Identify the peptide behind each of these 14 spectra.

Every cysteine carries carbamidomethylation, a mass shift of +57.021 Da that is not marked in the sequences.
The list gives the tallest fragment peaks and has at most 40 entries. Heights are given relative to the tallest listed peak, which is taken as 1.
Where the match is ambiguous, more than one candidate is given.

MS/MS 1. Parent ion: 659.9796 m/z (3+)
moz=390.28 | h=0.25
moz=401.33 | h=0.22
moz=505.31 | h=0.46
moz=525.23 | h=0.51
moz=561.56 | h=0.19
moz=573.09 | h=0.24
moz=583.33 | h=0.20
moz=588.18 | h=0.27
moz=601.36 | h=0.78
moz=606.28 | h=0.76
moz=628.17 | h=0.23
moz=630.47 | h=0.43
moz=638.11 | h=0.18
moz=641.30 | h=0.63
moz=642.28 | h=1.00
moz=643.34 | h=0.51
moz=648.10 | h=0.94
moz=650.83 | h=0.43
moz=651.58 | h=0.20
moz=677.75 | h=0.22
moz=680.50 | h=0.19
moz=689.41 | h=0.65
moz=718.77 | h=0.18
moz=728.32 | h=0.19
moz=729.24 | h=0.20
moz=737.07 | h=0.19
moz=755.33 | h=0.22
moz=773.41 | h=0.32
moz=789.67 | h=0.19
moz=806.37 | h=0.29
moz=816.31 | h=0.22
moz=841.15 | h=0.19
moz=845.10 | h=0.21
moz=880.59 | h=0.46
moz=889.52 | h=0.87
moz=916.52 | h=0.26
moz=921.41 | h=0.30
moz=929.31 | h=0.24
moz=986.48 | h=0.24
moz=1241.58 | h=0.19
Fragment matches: {"y3 +DQK": 390.28, "y4 +D": 505.31, "y5 +T": 606.28, "y7 +SL": 806.37, "y8 +D": 921.41, "y10^2 +GA": 525.23, "y14^2": 689.41, "y16^2 +SI": 789.67, "y18^2 +AE": 889.52, "b6": 601.36, "b8 +TA": 773.41, "b11 +GVG": 986.48, "b14^2 +ADS": 630.47, "b19^2": 916.52, "y5-18": 588.18, "y14-18^2": 680.50, "y17-18^2": 845.10, "b6-18": 583.33, "b8-18": 755.33, "b14-18": 1241.58, "b15-18^2": 677.75, "b16-18^2": 728.32, "y15-18^2 or b16^2": 737.07}
Best hit: AEAESITAGVGADSLTDDQK (confidence 99%)
PTMs: none; Observed mass: 1976.917 Da

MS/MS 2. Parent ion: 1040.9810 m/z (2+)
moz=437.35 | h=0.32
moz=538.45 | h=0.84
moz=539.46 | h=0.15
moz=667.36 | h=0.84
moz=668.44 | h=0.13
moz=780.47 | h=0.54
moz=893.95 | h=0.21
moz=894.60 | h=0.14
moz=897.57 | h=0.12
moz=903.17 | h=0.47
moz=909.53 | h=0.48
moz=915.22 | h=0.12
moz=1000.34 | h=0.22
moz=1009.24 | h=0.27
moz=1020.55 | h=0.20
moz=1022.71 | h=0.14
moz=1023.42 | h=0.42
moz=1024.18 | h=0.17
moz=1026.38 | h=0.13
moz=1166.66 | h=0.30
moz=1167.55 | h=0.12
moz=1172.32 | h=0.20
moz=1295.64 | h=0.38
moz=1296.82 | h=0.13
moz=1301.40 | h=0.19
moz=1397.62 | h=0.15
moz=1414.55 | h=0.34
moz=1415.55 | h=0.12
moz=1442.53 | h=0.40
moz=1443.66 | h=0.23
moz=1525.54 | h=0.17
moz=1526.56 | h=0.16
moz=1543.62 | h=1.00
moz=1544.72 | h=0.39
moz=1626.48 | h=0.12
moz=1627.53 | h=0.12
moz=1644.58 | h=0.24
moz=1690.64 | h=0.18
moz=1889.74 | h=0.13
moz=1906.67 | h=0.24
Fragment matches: {"y3 +YVR": 437.35, "y5 +ET": 667.36, "y6 +L": 780.47, "y7 +E": 909.53, "y9 +QE": 1166.66, "y10 +E": 1295.64, "y11 +M(ox)": 1442.53, "y12 +T": 1543.62, "y13 +F": 1690.64, "y14^2 +N": 903.17, "b7": 915.22, "b9 +QE": 1172.32, "b10 +E": 1301.40, "b11 +L": 1414.55, "b13 +ET": 1644.58, "b15 +YV": 1906.67, "y8-18": 1020.55, "y14-18^2": 893.95, "b7-18": 897.57, "b8-17": 1026.38, "b11-17": 1397.62, "b13-18": 1626.48, "b15-17": 1889.74, "y4 or b4": 538.45, "b12-18 or y12-18": 1525.54, "y5 M+1": 668.44, "y9 M+1": 1167.55, "y10 M+1": 1296.82, "b11 M+1": 1415.55, "y11 M+1": 1443.66, "y12 M+1": 1544.72, "b13-18 M+1": 1627.53}
Best hit: LYNFTM(ox)EQEELETYVR (confidence 99%)
PTMs: oxidation on M6; Observed mass: 2079.947 Da

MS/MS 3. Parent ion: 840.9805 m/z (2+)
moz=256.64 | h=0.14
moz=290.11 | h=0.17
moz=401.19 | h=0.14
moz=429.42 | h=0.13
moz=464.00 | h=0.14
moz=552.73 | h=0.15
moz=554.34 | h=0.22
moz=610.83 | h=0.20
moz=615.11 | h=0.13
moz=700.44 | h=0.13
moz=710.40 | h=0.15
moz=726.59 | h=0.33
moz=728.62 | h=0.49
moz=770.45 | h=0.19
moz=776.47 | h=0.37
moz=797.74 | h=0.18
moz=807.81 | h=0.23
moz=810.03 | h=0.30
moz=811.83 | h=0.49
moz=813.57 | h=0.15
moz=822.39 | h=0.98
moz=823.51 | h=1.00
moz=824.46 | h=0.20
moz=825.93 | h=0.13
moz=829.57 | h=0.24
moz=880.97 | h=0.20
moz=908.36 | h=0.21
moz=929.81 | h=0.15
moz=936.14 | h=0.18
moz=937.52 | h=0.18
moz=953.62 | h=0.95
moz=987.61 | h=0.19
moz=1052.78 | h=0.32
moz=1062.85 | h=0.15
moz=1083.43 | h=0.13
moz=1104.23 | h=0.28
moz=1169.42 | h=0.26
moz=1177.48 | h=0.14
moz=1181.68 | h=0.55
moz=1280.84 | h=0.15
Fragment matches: {"y9": 953.62, "y10 +V": 1052.78, "y11 +E": 1181.68, "y12 +V": 1280.84, "b4": 401.19, "b7 +VEV": 728.62, "b7-18": 710.40, "y6 or a7": 700.44}
Best hit: TGEIVEVPVGLELLGR (confidence 90%)
PTMs: none; Observed mass: 1679.946 Da

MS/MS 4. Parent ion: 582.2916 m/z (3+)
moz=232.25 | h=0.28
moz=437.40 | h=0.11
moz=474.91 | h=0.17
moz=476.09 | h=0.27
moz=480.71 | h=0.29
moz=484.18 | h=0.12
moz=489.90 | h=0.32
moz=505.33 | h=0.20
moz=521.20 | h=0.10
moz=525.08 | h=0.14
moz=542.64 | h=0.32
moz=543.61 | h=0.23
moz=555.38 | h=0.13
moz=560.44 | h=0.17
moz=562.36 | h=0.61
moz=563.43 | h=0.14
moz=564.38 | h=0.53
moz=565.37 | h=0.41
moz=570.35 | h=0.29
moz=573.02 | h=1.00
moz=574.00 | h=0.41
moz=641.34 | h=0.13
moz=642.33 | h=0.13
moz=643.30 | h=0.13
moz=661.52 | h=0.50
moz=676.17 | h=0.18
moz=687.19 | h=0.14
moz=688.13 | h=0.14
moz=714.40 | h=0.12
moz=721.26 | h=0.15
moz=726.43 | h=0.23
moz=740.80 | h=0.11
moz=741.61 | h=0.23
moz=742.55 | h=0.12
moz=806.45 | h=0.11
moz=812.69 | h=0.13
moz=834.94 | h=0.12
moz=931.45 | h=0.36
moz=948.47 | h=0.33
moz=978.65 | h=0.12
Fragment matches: {"y4": 505.33, "y5 +G": 562.36, "y6 +V": 661.52, "b10^2": 542.64, "b14-18^2": 726.43, "y5 M+1": 563.43}
Best hit: AWIDNGITNVVGDNTR (confidence 90%)
PTMs: none; Observed mass: 1743.853 Da

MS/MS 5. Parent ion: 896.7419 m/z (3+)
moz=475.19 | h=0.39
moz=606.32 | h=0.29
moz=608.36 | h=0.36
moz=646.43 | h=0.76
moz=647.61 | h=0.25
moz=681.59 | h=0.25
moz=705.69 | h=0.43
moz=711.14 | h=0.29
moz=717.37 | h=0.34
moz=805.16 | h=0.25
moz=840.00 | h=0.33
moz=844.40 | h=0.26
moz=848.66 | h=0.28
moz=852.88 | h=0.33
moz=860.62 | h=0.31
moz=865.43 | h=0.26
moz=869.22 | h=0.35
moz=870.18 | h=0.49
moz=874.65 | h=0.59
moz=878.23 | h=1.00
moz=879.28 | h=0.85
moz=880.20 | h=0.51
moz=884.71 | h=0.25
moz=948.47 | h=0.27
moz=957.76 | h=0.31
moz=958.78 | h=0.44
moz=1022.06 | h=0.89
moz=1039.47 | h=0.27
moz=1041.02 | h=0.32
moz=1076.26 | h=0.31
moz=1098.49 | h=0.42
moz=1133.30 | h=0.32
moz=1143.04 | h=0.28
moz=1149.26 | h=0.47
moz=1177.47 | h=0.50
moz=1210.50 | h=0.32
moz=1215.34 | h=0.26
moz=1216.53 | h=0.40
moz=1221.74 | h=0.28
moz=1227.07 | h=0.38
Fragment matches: {"y6": 646.43, "y7 +A": 717.37, "y16^2": 884.71, "y18^2 +GA": 948.47, "y21^2 +GGA": 1041.02, "y22^2 +D": 1098.49, "b5": 608.36, "b20^2": 1022.06, "b23^2 +PTL": 1177.47, "y6 M+1": 647.61}
Best hit: (pyro)-QM(ox)SFDGGAGASMIIFEESNAPTLTSK (confidence 85%) or other (confidence 15%)
PTMs: cyclisation to pyroglutamate on the N-terminus and oxidation on M2; Observed mass: 2687.204 Da

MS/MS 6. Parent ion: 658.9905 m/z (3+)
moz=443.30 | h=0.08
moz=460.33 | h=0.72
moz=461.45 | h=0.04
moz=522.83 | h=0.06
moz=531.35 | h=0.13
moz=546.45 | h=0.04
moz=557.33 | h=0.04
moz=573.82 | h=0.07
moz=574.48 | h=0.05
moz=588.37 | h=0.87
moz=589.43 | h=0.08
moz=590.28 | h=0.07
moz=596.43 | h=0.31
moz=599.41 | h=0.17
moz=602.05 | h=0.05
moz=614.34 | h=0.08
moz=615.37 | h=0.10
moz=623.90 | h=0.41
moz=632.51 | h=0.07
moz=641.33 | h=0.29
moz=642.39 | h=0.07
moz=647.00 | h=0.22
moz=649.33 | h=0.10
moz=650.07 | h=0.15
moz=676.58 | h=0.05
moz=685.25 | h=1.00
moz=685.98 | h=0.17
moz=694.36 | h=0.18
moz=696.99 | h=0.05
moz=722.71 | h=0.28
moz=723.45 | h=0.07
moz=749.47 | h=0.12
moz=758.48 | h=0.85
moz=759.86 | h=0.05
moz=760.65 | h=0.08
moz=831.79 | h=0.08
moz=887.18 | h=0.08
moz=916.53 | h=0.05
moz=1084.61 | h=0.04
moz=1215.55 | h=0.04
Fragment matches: {"y4": 460.33, "y5 +A": 531.35, "y6 +G": 588.37, "y8 +TA": 760.65, "b11": 1215.55, "b13^2 +TA": 694.36, "b14^2 +G": 722.71, "b15^2 +A": 758.48, "y4-17": 443.30, "y7-18": 641.33, "y11-18^2": 546.45, "b11-18^2": 599.41, "b12-18^2": 650.07, "b15-18^2": 749.47, "b13-18^2 or b7-18": 685.25, "y4 M+1": 461.45, "y6 M+1": 589.43}
Best hit: IGPYGNTYTTFTAGAPTSR (confidence 90%)
PTMs: none; Observed mass: 1973.950 Da

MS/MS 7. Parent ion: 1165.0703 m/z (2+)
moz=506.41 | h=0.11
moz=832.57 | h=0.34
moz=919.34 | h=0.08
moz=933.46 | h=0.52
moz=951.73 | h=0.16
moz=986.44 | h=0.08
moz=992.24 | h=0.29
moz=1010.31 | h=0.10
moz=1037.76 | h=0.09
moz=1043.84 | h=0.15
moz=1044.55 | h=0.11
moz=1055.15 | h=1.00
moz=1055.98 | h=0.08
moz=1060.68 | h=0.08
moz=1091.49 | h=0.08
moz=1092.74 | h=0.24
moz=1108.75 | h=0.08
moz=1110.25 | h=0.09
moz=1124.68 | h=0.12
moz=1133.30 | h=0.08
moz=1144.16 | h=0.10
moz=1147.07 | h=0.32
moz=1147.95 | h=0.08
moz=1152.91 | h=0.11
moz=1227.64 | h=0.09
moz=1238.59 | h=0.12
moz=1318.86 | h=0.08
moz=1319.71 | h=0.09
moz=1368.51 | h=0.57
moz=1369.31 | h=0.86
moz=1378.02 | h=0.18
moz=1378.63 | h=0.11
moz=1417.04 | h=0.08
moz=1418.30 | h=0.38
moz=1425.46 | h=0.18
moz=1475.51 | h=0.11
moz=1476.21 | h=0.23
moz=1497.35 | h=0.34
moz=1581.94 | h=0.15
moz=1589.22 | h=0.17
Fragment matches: {"y4": 506.41, "y7 +PND": 832.57, "y8 +T": 933.46, "y10 +SA": 1091.49, "y12 +DL": 1319.71, "b9": 1010.31, "b11 +DL": 1238.59, "y9-18": 986.44, "b13-18": 1378.63}
Best hit: (pyro)-QVVVQDATWDLSATPNDPYVK (confidence 90%)
PTMs: cyclisation to pyroglutamate on the N-terminus; Observed mass: 2328.126 Da

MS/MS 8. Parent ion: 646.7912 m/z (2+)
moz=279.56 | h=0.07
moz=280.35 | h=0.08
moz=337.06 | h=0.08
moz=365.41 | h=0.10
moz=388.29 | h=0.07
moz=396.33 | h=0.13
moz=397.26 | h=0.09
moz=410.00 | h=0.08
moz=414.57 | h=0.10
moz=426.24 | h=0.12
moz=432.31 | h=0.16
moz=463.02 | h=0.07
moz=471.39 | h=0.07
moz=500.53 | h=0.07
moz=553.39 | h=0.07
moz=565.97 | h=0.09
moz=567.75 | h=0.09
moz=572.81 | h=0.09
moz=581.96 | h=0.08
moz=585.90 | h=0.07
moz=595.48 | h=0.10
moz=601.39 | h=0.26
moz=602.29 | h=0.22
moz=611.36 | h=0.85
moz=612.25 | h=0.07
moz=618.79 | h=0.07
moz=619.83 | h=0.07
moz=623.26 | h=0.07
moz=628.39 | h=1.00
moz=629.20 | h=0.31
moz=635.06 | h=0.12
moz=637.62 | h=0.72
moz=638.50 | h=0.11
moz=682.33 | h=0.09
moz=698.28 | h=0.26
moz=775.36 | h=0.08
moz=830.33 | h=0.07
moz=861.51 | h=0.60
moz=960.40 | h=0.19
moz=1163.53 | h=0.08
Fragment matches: {"y5": 611.36, "y6 +S": 698.28, "y7 +Y": 861.51, "y8 +V": 960.40, "b5": 432.31, "b6 +Y": 595.48, "b7 +S": 682.33, "y10-18^2": 565.97, "prec-18^2": 637.62, "y5 M+1": 612.25}
Best hit: GSSTVYSGTDYR (confidence 90%)
PTMs: none; Observed mass: 1291.568 Da

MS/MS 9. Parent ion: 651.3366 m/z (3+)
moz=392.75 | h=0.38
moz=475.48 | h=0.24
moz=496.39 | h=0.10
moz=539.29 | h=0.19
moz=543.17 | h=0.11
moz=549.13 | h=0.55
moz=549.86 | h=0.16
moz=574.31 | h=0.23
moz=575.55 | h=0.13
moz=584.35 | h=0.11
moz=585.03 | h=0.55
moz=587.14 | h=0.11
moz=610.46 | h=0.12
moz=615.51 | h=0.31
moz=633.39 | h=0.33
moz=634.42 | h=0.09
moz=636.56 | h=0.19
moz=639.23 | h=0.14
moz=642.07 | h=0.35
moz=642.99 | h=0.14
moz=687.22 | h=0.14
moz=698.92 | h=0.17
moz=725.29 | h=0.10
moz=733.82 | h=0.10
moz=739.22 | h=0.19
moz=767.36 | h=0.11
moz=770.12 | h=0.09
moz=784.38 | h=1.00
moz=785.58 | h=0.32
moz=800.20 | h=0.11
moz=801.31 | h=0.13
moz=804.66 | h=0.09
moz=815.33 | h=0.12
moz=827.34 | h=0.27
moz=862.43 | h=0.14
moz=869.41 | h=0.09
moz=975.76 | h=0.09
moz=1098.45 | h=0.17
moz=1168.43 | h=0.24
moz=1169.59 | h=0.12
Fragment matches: {"y4": 574.31, "y5 +I": 687.22, "y6 +P": 784.38, "y6^2": 392.75, "y10^2": 543.17, "y14^2": 733.82, "y15^2 +W": 827.34, "b11^2": 549.13, "b12 +A": 1168.43, "b12^2": 585.03, "b13^2 +P": 633.39, "b15^2 +IV": 739.22, "y6-17": 767.36, "b5-18": 539.29, "y6 M+1": 785.58, "b12 M+1": 1169.59}
Best hit: EAVWADPVTGAAPIVWNR (confidence 90%)
PTMs: none; Observed mass: 1950.988 Da

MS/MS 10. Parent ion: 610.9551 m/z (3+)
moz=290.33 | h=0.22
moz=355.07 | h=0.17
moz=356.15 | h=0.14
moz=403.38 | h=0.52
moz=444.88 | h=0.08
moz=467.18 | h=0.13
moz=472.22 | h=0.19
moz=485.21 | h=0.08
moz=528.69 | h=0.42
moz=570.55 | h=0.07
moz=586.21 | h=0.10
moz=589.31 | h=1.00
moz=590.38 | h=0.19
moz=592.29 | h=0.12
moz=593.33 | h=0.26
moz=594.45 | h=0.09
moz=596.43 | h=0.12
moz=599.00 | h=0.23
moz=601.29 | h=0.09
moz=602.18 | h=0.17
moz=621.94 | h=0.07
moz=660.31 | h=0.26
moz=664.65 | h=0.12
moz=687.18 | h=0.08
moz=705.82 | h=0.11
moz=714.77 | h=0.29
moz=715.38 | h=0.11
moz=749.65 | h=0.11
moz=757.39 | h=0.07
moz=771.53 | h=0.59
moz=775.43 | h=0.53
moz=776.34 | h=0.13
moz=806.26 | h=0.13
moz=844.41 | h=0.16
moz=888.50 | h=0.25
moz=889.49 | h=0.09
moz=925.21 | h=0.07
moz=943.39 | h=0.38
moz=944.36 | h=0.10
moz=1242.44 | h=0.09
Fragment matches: {"y2 +DR": 290.33, "y3 +I": 403.38, "y4 +W": 589.31, "y5 +A": 660.31, "y6 +D": 775.43, "y7 +L": 888.50, "y7^2": 444.88, "b4": 485.21, "b7 +EDD": 844.41, "b8 +V": 943.39, "b8^2": 472.22, "b9^2 +L": 528.69, "b10^2 +D": 586.21, "b11^2 +A": 621.94, "b13^2 +WI": 771.53, "y6-18": 757.39, "b4-18": 467.18, "b12-18^2": 705.82, "y4 M+1": 590.38, "y6 M+1": 776.34, "y7 M+1": 889.49, "b8 M+1": 944.36}
Best hit: EQQVEDDVLDAWIDR (confidence 99%)
PTMs: none; Observed mass: 1829.843 Da

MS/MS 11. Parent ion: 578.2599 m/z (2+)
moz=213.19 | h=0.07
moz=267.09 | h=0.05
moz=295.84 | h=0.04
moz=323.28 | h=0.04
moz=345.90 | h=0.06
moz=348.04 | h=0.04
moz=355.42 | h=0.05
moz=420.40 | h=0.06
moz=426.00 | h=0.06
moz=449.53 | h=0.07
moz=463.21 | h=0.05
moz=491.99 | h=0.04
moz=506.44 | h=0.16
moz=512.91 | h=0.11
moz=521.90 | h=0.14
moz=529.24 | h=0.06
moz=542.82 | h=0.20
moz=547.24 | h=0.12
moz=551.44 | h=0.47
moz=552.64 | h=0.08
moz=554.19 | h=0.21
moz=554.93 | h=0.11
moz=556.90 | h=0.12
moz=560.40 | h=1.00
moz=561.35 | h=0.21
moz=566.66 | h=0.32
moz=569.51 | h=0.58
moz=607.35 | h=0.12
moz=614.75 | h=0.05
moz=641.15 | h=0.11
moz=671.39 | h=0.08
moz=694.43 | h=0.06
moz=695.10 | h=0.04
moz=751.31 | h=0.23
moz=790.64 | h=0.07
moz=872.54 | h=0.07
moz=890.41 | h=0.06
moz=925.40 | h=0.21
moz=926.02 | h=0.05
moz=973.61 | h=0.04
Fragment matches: {"y6": 506.44, "y7 +T": 607.35, "y8 +S": 694.43, "y9 +G": 751.31, "y11 +SS": 925.40, "y11^2": 463.21, "b2-18": 213.19, "prec-18^2": 569.51}
Best hit: ETSSGSTGTSGGK (confidence 99%)
PTMs: none; Observed mass: 1154.505 Da

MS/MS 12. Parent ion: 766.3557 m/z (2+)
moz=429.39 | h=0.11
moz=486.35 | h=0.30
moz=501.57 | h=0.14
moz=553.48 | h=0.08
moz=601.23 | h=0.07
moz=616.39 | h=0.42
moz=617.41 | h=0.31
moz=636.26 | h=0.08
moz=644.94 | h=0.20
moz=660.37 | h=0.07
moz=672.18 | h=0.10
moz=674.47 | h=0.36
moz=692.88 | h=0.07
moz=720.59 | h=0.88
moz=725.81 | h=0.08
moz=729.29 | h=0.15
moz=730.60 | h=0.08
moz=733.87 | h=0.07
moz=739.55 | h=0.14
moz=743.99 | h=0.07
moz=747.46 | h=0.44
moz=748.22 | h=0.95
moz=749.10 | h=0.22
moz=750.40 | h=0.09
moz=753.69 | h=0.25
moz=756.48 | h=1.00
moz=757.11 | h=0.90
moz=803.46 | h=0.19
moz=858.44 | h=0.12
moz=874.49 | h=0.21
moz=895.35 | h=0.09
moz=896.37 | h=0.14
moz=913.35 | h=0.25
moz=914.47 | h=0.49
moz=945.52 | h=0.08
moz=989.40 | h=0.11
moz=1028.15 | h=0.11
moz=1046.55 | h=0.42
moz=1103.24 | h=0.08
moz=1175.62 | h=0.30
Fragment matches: {"y4": 429.39, "y7 +STG": 674.47, "y8 +E": 803.46, "y9 +A": 874.49, "y10 +D": 989.40, "y11 +G": 1046.55, "y12 +E": 1175.62, "y13^2 +L": 644.94, "b8": 858.44, "b9 +S": 945.52, "y5 or b4": 486.35, "prec-18^2": 757.11}
Best hit: GWLEGDAESTGPQGK (confidence 99%)
PTMs: none; Observed mass: 1530.697 Da

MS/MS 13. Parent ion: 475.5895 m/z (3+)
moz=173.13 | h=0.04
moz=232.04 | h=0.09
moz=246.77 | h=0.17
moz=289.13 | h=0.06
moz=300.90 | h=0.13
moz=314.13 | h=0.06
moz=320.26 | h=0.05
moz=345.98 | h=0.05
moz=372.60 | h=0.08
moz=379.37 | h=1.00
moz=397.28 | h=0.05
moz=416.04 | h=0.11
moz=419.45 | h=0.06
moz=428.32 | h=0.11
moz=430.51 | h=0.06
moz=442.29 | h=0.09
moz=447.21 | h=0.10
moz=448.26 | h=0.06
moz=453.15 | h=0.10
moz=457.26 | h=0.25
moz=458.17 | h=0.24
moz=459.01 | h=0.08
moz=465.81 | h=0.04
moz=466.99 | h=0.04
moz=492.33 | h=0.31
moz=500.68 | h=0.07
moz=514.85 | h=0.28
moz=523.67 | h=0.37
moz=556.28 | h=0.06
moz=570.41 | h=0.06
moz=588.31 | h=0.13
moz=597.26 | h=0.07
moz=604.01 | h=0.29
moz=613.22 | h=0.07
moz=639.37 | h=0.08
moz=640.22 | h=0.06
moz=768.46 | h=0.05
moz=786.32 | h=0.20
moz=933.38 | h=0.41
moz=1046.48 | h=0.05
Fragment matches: {"y2 +GR": 232.04, "y3 +F": 379.37, "y4 +I": 492.33, "y4^2": 246.77, "y5 +F": 639.37, "y5^2": 320.26, "y7^2 +TD": 428.32, "y10^2 +QGA": 556.28, "y11^2 +I": 613.22, "b3 +SLI": 314.13, "b4 +Q": 442.29, "b6 +GA": 570.41, "b8 +TD": 786.32, "b9 +F": 933.38, "b10 +I": 1046.48, "b10^2": 523.67, "b11^2 +F": 597.26, "y7-18^2": 419.45, "y11-18^2": 604.01, "b8-18": 768.46, "b10-18^2": 514.85, "b11-18^2": 588.31, "a2": 173.13}
Best hit: SLIQGATDFIFGR (confidence 99%)
PTMs: none; Observed mass: 1423.747 Da

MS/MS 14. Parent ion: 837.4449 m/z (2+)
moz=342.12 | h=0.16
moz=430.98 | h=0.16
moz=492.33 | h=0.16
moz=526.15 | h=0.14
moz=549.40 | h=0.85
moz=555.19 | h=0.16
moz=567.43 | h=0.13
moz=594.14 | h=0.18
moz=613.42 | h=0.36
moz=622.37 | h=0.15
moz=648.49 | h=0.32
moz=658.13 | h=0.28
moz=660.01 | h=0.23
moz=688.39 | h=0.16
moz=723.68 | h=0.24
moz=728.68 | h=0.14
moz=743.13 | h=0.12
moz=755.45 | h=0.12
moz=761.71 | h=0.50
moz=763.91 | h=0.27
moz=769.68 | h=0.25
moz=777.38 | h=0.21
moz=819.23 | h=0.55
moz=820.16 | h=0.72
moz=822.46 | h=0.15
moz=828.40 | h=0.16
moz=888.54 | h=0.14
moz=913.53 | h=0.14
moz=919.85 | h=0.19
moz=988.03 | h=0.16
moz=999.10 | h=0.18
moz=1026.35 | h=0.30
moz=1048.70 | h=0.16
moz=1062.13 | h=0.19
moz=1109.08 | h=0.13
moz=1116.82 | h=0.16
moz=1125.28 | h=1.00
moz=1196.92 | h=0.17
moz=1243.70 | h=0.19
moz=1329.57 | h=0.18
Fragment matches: {"y4": 492.33, "y5 +G": 549.40, "y6 +V": 648.49, "y7 +I": 761.71, "y12": 1243.70, "y12^2": 622.37, "y13^2 +A": 658.13, "b4": 430.98, "b9": 913.53, "b10 +I": 1026.35, "b11 +V": 1125.28, "b13 +GF": 1329.57, "b3-18": 342.12, "prec-18^2": 828.40}
Best hit: (pyro)-QFTAPAGWAIVGFLGR (confidence 90%)
PTMs: cyclisation to pyroglutamate on the N-terminus; Observed mass: 1672.875 Da

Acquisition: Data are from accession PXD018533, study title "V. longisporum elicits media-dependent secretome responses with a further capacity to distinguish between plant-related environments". The sample originates from Verticillium longisporum. The study compares the secreted proteins (exoproteome) of the vascular plant pathogen Verticillium longisporum grown in different media, including non-plant media, pectin-rich simulated xylem medium and xylem sap extracted from Brassica napus. Pre-grown mycelium was shifted into each medium for four days, and supernatant proteins were analysed by gel-based label-free LC-MS/MS. Recorded for this sample: strain: Vl43; material: culture supernatant (exoproteome); medium: simulated xylem medium; time: 4 days in test medium after 4 days pre-culture. Proteins were cut into peptides with trypsin. Measured on LTQ Orbitrap Velos (CID). Low-resolution MS/MS; allow 0.5 m/z on fragment masses.